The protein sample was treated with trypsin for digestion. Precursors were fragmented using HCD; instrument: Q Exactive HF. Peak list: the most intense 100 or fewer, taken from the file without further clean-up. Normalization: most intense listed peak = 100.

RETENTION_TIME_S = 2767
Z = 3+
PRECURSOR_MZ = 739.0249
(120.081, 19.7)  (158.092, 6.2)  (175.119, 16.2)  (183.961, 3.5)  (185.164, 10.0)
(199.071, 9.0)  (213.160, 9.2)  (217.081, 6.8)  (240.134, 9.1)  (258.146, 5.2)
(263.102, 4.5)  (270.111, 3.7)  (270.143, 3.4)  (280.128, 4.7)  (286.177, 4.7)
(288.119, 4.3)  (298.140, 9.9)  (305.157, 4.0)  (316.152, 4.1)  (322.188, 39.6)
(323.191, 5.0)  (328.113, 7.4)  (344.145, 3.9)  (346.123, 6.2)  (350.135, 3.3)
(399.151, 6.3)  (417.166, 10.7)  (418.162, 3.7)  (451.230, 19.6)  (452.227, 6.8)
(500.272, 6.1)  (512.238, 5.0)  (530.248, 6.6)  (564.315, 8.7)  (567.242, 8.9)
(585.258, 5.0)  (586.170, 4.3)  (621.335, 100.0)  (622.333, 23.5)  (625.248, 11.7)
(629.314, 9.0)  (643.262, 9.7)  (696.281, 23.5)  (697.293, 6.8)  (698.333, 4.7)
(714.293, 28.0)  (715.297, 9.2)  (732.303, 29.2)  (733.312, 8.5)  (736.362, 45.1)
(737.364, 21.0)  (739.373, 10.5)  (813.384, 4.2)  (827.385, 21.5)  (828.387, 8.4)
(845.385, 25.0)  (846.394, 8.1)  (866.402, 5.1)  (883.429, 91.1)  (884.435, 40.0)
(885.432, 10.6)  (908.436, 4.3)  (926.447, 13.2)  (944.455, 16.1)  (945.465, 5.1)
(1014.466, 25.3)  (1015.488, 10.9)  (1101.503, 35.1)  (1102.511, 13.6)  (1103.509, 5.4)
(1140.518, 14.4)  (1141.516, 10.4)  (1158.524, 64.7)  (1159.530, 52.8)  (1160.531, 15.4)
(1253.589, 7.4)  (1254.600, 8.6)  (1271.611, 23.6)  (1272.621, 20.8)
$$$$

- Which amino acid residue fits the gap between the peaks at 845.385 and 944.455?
  The difference is 99.070, which corresponds to valine (V), residue mass 99.068.

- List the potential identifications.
  ESVEDTAIVLGSMFDGIEFR
ID confidence: secure, 99%

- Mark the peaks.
  - y1, 175.12
- y2, 322.19
- y3, 451.23
- y4, 564.32
- y5, 621.34
- y6, 736.36
- y7, 883.43
- y8, 1014.47
- y9, 1101.50
- y10, 1158.52
- y11, 1271.61
- b2, 217.08
- b3, 316.15
- b7, 732.30
- b8, 845.39
- b9, 944.46
- y1-NH3, 158.09
- y2-NH3, 305.16
- y7-NH3, 866.40
- y10-H2O, 1140.52
- y11-H2O, 1253.59
- b2-H2O, 199.07
- b3-H2O, 298.14
- b6-H2O, 643.26
- b7-H2O, 714.29
- b8-H2O, 827.39
- b9-H2O, 926.45
- internal-IV-CO, 185.16
- internal-IV, 213.16
- internal-LGS-H2O, 240.13
- internal-LGS, 258.15
- internal-FD, 263.10
- internal-DTA-H2O, 270.11
- internal-TAI, 286.18
- internal-DTA, 288.12
- internal-EDT-H2O, 328.11
- internal-VED, 344.15
- internal-EDT, 346.12
- imm F, 120.08
- y2 13C, 323.19
- y5 13C, 622.33
- b7-H2O 13C, 715.30
- b7 13C, 733.31
- y6 13C, 737.36
- b8-H2O 13C, 828.39
- b8 13C, 846.39
- y7 13C, 884.44
- y7 13C2, 885.43
- b9 13C, 945.47
- y9 13C, 1102.51
- y9 13C2, 1103.51
- y10-H2O 13C, 1141.52
- y10 13C, 1159.53
- y10 13C2, 1160.53
- y11-H2O 13C, 1254.60
- y11 13C, 1272.62

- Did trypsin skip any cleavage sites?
  None.

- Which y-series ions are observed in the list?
  y1, y2, y3, y4, y5, y6, y7, y8, y9, y10 and y11.